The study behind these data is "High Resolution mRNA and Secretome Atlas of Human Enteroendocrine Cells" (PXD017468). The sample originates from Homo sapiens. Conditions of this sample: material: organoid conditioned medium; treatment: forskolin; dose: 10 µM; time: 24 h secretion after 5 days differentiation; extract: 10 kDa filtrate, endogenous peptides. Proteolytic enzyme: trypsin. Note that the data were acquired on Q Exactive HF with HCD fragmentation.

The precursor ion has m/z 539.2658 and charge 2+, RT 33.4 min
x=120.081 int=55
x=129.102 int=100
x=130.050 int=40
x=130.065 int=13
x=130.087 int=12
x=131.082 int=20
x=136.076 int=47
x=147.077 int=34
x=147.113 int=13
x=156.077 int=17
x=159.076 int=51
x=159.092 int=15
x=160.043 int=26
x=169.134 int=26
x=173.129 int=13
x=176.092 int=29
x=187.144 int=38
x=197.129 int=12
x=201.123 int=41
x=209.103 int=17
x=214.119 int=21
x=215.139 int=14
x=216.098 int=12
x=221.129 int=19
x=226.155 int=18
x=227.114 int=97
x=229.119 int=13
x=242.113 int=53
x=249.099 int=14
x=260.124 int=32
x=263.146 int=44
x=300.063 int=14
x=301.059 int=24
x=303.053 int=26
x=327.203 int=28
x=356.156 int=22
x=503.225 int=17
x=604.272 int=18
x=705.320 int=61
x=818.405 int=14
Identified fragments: y2 (227.114), y3 (356.156), y4 (503.225), y5 (604.272), y6 (705.320), y7 (818.405), b2 (159.076), b3 (260.124), y2-18 (209.103), b3-18 (242.113), a2 (131.082), immonium F (120.081)
Best match: TGTITTFEHA
Estimated confidence: very strong, 99%
Next best: nothing close
Precursor mass error: +3.0 ppm
Bonds covered: 7 of 9
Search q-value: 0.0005
Peptide ends: one end was not made by the enzyme
Order taken from the database: T1-G2, H9-A10